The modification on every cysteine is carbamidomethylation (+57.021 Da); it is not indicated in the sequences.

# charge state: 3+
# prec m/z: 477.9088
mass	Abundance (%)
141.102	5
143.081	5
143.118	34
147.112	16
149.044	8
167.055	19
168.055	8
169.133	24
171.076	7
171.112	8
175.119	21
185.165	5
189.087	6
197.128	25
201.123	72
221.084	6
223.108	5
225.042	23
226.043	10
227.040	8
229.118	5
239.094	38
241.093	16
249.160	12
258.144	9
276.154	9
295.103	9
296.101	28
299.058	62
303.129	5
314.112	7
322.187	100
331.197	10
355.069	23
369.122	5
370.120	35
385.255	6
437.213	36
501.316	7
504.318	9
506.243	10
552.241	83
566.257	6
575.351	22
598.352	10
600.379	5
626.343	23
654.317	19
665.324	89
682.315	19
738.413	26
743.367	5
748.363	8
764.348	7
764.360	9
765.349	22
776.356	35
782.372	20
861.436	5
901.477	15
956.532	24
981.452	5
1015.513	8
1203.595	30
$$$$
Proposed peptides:
* DISTNYYASQK(me)K: 0.60
Neutral mass: 1430.705 Da
Ions assigned:
ion	m/z
y1	147.112
a2	201.123
b2	229.118
y4	504.318
y5	575.351
y6	738.413
y7	901.477
y8	1015.513
y10	1203.595

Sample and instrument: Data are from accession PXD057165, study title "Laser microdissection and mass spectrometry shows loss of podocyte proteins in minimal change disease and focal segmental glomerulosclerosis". Sample source (organism): Homo sapiens. Recorded for this sample: material: kidney glomeruli (laser-microdissected, FFPE biopsy); clinical group: membranous nephropathy. enzyme=trypsin. Note that the instrument was Q Exactive.